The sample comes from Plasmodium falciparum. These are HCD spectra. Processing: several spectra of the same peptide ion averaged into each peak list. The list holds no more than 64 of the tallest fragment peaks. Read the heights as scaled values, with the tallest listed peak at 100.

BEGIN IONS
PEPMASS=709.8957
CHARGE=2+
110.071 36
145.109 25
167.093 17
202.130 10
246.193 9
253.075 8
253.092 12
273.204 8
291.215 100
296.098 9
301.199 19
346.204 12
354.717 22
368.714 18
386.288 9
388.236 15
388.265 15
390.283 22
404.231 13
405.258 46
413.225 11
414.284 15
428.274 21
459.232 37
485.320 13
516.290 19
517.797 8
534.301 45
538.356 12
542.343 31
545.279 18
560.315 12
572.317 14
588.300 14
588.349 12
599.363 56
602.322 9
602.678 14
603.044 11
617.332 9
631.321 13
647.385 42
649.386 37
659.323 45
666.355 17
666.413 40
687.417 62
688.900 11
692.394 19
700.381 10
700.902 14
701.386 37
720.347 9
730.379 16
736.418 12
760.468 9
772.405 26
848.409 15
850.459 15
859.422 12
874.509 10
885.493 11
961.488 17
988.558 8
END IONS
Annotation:
291.22  y1
405.26  y2
534.30  y3
647.39  y4
760.47  y5
874.51  y6
988.56  y7
545.28  b4
659.32  b5
772.41  b6
885.49  b7
273.20  y1-18
516.29  y3-18
413.23  b3-18
631.32  a5
701.39  p-17^2+
145.11  cleaved tag
Possible sequences:
#1 [iTRAQ4plex]-NATNNIIENK[iTRAQ4plex] (confidence 0.99)
PTMs: an iTRAQ 4-plex tag on the N-terminus and an iTRAQ 4-plex tag on K10
Formula: C54[13C]6H103N17[15N]2O20
Monoisotopic mass: 1417.7769 Da
Share of listed intensity explained: 36%
Bond coverage: 7 of 9